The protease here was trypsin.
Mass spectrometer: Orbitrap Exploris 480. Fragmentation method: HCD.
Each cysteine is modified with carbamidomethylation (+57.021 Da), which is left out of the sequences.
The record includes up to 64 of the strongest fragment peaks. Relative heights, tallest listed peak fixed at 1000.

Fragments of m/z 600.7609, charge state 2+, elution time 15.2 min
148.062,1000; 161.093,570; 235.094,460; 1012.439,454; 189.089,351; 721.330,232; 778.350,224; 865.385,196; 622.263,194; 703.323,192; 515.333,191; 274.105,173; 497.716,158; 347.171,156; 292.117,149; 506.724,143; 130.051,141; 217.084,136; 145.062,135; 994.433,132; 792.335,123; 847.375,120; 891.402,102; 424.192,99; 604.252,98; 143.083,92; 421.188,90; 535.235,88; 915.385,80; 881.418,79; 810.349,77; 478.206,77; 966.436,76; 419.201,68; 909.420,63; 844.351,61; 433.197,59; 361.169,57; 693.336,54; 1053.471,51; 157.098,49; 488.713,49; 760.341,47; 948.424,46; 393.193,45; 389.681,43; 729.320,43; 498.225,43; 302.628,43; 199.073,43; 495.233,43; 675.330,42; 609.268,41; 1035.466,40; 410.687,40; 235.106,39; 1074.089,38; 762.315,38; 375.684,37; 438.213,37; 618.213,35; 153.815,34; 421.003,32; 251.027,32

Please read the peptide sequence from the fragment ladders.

For precursor m/z 600.7609 and charge 2+: neutral mass 1199.507 Da.

Reading the y ions from the C-terminus, with water plus a proton (19.018) as the start:
y1 148.062: +129.044 = E
y2 235.094: +87.032 = S
y3 292.117: +57.023 = G
y? 535.235: +243.118 = a mass that would fit D + K, or G + W, or R + S
y? 729.320: +194.085 = a mass that would fit G + H
y? 844.351: +115.031 = D
y? 915.385: +71.034 = A
y? 1012.439: +97.054 = P
What remains between the final y ion and the whole peptide (MH+)? 188.08 = a mass that would fit G + M, or S + T

b series, reading in from the N-terminus, initial value a proton (1.007):
b2 189.089: +188.082 = a mass that would fit G + M, or S + T
b? 609.268: +420.179 = a gap (residues unknown)
b? 810.349: +201.081 = a mass that would fit N + S
b? 909.420: +99.071 = V
b? 966.436: +57.016 = G
b? 1053.471: +87.035 = S
Gap from the last b ion to MH+ - H2O: 129.03 = E

Across the two ladders, b 609.268 to the complement of y 729.320: 137.07 = H
Across the two ladders, b 609.268 to the complement of y 535.235: 57.02 = G
Across the two ladders, b 810.349 to the complement of y 535.235: 144.06 = a mass that would fit G + S

The steps fix [188.082]PADHG[144.06]VGSE, where a mass stands for residues that they leave open.

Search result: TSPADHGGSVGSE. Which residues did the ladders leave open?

188.082 = TS (calculated 188.080)
144.06 = GS (calculated 144.053)
Its calculated mass is 1199.505 Da, and the precursor gives 1199.507.

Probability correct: 0.99
Annotated peaks:
- y1-H2O, 130.051
- internal GS, 145.062
- y1, 148.062
- internal VG, 157.098
- a2, 161.093
- b2, 189.089
- y2-H2O, 217.084
- y2, 235.094
- y3-H2O, 274.105
- y3, 292.117
- internal PADH, 421.188
- internal PADHG, 478.206
- y11-H2O^2, 497.716
- y11^2, 506.724
- y6, 535.235
- b6, 609.268
- y8, 729.320
- b9-H2O, 792.335
- b9, 810.349
- y9, 844.351
- a10, 881.418
- b10-H2O, 891.402
- b10, 909.420
- y10, 915.385
- b11-H2O, 948.424
- b11, 966.436
- y11-H2O, 994.433
- y11, 1012.439
- b12-H2O, 1035.466
- b12, 1053.471